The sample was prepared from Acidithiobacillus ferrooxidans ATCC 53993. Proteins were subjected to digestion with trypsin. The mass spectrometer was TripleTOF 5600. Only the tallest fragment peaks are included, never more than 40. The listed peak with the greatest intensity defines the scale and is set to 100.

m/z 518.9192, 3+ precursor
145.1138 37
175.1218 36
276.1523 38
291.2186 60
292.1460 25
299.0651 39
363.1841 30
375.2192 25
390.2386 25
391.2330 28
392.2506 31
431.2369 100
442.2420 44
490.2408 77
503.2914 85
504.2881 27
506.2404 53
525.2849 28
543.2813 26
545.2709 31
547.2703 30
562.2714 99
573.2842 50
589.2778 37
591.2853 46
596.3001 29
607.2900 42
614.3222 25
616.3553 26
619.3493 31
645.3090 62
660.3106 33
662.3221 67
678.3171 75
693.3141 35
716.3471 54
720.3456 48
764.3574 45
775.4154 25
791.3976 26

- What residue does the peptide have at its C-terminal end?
  Arginine [R].

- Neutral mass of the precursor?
  Using (m/z − 1.00728) × 3, the mass is 1553.736 Da.

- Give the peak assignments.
  - y1, 175.1218
- b1, 292.1460
- y4, 431.2369
- b3-CH4SO, 442.2420
- b3, 506.2404
- y5, 562.2714
- b4-H2O, 589.2778
- b4, 607.2900
- b5-H2O, 660.3106
- b5, 678.3171
- y6, 693.3141
- y7, 764.3574
- b6, 791.3976

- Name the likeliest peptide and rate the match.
  [+144.1021]-M[+15.9949]VDTALAMMGQAR
Probability: 99%

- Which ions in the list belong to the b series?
  b1, b3, b4, b5 and b6.